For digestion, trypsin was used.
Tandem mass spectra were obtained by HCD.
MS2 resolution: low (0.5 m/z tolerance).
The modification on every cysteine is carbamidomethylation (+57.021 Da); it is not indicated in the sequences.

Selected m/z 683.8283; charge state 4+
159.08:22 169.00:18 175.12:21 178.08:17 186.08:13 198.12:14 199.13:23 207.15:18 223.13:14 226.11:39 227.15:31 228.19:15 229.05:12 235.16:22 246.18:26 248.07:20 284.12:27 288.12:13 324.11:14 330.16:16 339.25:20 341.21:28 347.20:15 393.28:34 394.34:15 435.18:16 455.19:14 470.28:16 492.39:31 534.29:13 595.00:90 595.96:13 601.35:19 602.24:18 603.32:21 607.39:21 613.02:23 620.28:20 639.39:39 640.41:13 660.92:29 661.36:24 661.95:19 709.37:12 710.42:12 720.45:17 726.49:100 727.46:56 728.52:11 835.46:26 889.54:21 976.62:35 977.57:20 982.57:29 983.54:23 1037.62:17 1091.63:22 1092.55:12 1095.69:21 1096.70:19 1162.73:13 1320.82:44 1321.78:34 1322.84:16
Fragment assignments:
470.28  y3
607.39  y4
720.45  y5
835.46  y6
982.57  y7
1095.69  y8
1320.82  y10
660.92  y10^2
186.08  b2
620.28  b6
341.21  b4-NH3
455.19  b5-H2O
284.12  b3-NH3 or y2
159.08  W immonium
983.54  y7 isotope
1321.78  y10 isotope
Candidate sequences:
- GQDGDFVSCIFSVPQLFDLHWHK	0.99
Modified residues: only the fixed ones
Calculated mass: 2731.2853 Da
Precursor mass error: -0.4 ppm
Matched intensity: 25%
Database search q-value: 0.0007